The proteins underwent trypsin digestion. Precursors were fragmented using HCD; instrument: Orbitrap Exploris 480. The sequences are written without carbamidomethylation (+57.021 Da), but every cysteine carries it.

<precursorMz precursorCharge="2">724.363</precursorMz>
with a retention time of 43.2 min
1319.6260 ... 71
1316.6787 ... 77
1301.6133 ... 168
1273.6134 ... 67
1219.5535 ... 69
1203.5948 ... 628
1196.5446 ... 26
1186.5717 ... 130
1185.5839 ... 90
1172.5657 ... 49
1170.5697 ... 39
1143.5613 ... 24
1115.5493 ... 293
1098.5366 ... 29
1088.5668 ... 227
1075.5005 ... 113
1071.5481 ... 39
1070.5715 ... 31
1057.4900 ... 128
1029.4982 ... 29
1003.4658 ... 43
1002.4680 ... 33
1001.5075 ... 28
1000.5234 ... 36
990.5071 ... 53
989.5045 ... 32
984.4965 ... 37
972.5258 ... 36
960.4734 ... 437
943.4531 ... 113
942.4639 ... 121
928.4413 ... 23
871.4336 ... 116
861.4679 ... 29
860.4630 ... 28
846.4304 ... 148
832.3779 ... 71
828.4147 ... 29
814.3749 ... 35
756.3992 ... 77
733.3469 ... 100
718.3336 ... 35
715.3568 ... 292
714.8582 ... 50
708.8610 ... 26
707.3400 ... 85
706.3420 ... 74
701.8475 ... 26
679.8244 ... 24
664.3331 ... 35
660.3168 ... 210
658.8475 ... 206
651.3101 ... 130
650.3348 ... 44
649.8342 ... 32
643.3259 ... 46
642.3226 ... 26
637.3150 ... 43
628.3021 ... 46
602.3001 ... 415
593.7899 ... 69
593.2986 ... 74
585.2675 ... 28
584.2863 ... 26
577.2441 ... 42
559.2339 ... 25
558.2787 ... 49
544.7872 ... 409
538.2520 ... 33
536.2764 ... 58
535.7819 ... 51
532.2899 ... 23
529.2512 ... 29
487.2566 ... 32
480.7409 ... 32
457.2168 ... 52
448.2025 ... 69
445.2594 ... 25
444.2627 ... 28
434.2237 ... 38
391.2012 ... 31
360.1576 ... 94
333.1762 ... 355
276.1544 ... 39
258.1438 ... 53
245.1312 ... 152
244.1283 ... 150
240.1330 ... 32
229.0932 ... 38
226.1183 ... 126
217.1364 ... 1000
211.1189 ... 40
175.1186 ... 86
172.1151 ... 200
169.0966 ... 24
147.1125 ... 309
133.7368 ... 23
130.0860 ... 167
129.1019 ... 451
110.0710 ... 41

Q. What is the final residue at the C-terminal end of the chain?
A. Lysine, written K.

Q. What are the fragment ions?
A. 217.14: a2, 1203.59: y10, 129.10: y1-H2O, 960.47: y8, 602.30: b5, 544.79: y9 2+, 333.18: y3, 147.11: y1, 1115.55: b9, 715.36: p-H2O 2+, 1088.57: y9, 658.85: y11 2+, 1301.61: b11, 130.09: y1-NH3, 245.13: b2, 244.13: internal-DK, 846.43: y7, 651.31: b11 2+, 1186.57: y10-NH3, 942.46: y8-H2O, 943.45: y8-NH3, 733.35: y6, 360.16: b3, 1185.58: y10-H2O, 1316.68: y11, 593.30: y10-H2O 2+, 593.79: y10-NH3 2+, 448.20: y4, 1273.61: a11, 536.28: y9-NH3 2+, 258.14: y2-H2O, 535.78: y9-H2O 2+, 1172.57: b10, 558.28: b9 2+, 650.33: y11-NH3 2+, 577.24: y5, 276.15: y2, 1071.55: y9-NH3, 1000.52: b8, 972.53: a8, 649.83: y11-H2O 2+, 480.74: y8 2+, 828.41: y7-H2O, 585.27: b5-NH3, 584.29: b5-H2O, 559.23: y5-H2O

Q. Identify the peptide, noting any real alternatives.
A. MIDKNLREDGEK (firm, 99%)

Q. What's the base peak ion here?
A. The peak at m/z 217.1364 is a2: the first 2 residues (MI), charge 1+, minus CO.

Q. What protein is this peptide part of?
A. Guanine nucleotide-binding protein G(i) subunit alpha-2 (Gnai2, P08752), residues 18 to 29.

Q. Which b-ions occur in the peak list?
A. b2, b3, b5, b8, b9, b10 and b11.